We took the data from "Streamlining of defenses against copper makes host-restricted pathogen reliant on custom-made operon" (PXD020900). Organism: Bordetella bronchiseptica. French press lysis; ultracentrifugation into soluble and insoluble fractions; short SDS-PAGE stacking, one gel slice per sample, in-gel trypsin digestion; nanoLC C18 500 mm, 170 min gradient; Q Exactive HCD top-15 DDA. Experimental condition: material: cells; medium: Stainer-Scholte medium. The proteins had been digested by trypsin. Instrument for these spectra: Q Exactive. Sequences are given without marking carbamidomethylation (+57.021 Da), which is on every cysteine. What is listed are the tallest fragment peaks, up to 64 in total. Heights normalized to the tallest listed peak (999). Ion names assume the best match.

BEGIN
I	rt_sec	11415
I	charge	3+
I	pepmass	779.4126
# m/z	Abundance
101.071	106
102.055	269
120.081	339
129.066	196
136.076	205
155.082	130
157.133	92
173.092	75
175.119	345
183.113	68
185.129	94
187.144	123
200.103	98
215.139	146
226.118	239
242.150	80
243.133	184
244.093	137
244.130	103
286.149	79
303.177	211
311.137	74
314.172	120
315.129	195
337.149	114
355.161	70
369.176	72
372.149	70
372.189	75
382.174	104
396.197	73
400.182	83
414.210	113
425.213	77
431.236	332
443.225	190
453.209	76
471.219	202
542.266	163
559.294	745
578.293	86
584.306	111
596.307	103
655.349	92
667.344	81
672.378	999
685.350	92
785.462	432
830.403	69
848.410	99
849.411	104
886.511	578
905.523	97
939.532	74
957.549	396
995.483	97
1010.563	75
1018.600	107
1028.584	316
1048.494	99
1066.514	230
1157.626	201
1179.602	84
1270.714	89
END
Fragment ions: {"y1 +R": 175.119, "y2 +Q": 303.177, "y3 +Q": 431.236, "y4 +Q": 559.294, "y5 +L": 672.378, "y6 +L": 785.462, "y7 +T": 886.511, "y8 +A": 957.549, "y9 +A": 1028.584, "y10 +E": 1157.626, "y11 +L": 1270.714, "b2 +AG": 129.066, "b3 +A": 200.103, "b4 +D": 315.129, "b5 +G": 372.149, "b6 +V": 471.219, "b7 +L": 584.306, "b8 +T": 685.350, "b9 +Y": 848.410, "b10 +F": 995.483, "b11 +A": 1066.514, "b12 +L": 1179.602, "y2-NH3": 286.149, "y3-NH3": 414.210, "y4-NH3": 542.266, "y5-NH3": 655.349, "y8-H2O": 939.532, "b6-H2O": 453.209, "b8-H2O": 667.344, "b9-H2O": 830.403, "a2": 101.071, "a6": 443.225, "int(AT-H2O)": 155.082, "int(AL-CO)": 157.133, "int(AT)": 173.092, "int(AL)": 185.129, "int(LT-CO)": 187.144, "int(LT)": 215.139, "int(AAT-H2O)": 226.118, "int(LQ)": 242.150, "int(LE)": 243.133, "int(GAD)": 244.093, "int(AAT)": 244.130, "int(YF)": 311.137, "int(ALE)": 314.172, "int(YFA)": 382.174, "Imm-E": 102.055, "Imm-F": 120.081, "Imm-Y": 136.076, "b9 isotope": 849.411}
Potential peptides:
1. AGADGVLTYFALEAATLLQQQR - confident, 99%
Mods: none
Formula: C104H166N28O33
Monoisotopic mass: 2335.2172 Da
Matched intensity: 89%
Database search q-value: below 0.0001
Source protein: Delta-aminolevulinic acid dehydratase (hemB, A0ABR4RIH1)
Species: Bordetella bronchiseptica